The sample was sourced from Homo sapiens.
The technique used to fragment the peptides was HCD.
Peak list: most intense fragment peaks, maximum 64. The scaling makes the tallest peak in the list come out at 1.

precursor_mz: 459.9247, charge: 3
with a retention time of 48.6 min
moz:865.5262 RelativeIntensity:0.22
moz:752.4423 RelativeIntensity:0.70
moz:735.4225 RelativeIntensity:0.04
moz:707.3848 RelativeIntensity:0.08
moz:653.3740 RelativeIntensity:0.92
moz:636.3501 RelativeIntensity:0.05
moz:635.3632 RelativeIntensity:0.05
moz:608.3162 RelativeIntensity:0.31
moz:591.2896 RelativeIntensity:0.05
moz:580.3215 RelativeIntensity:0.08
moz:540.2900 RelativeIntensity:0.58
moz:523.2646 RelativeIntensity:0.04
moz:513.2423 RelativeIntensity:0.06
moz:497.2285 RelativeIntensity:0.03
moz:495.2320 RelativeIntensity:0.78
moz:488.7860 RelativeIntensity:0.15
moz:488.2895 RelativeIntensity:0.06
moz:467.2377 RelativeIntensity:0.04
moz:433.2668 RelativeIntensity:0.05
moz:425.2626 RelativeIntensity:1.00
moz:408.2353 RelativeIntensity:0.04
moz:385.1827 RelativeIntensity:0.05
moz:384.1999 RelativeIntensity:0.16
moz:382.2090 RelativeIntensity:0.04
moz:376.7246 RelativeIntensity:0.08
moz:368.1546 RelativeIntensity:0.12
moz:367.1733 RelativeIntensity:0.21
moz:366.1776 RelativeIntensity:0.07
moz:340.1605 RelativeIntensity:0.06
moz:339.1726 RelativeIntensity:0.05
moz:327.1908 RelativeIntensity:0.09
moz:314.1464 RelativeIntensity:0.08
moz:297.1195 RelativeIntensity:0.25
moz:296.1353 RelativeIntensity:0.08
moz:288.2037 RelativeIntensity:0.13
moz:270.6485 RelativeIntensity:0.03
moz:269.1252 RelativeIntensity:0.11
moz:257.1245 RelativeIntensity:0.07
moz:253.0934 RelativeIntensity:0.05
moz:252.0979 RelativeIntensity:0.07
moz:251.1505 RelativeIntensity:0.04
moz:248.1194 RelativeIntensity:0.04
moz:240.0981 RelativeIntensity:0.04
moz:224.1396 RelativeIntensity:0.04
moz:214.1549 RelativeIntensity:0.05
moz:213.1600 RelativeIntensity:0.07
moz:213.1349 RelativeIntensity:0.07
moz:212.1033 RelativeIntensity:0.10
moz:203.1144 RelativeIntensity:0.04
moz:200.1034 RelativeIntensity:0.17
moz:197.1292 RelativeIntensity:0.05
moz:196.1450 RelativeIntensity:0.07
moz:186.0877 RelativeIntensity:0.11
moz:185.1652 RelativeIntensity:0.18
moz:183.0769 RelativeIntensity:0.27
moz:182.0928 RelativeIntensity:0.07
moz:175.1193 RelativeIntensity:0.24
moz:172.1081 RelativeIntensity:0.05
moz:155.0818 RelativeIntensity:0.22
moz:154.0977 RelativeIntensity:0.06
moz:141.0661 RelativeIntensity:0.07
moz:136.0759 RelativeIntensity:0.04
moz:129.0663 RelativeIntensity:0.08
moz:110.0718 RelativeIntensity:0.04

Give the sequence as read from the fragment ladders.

Precursor neutral mass is 1376.752 Da (m/z 459.9247, charge state 3+).

y series, C-terminal residue first, counted from water plus a proton (19.018):
y1 175.1193: +156.1015 = R
y2 288.2037: +113.0844 = L/I
y3 425.2626: +137.0589 = H
y4 540.2900: +115.0274 = D
y5 653.3740: +113.0840 = L/I
y6 752.4423: +99.0683 = V
y7 865.5262: +113.0839 = L/I
From the final y ion to the whole peptide (MH+): 512.23 = unidentified residues

b ions in order from the N-terminus, measured from a proton (1.007):
b2 200.1034: +199.0961 = a gap consistent with A + Q
b3 257.1245: +57.0211 = G
b4 314.1464: +57.0219 = G
b5 385.1827: +71.0363 = A
b6 513.2423: +128.0596 = Q

From these steps alone: <gap 199.0961>GGAQLVLDHLR. Mass does not tell L from I, so L stands for either.

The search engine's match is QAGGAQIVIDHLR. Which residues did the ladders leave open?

QA weighs 199.096, for the gap of 199.0961.
Whole peptide: calculated 1376.752 Da, measured 1376.752.

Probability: 99%
Fragment annotation:
425.2626 → y3
653.3740 → y5
495.2320 → b6-H2O
752.4423 → y6
540.2900 → y4
608.3162 → b7-H2O
183.0769 → b2-NH3
297.1195 → b4-NH3
175.1193 → y1
865.5262 → y7
367.1733 → b5-H2O
185.1652 → int. IV-CO
200.1034 → b2
488.7860 → y8-NH3^2
288.2037 → y2
368.1546 → b5-NH3
186.0877 → int. AGG
327.1908 → y5^2
314.1464 → b4
129.0663 → int. AG
376.7246 → y6^2
296.1353 → b4-H2O
707.3848 → b8-H2O
257.1245 → b3
182.0928 → b2-H2O
213.1349 → y3^2
366.1776 → int. IDH
213.1600 → int. IV
488.2895 → y8-H2O^2
513.2423 → b6
433.2668 → y7^2
172.1081 → a2
385.1827 → b5
635.3632 → y5-H2O
636.3501 → y5-NH3
253.0934 → int. DH
251.1505 → int. HL
523.2646 → y4-NH3
110.0718 → imm(H)
408.2353 → y3-NH3
240.0981 → b3-NH3
735.4225 → y6-NH3
270.6485 → y4^2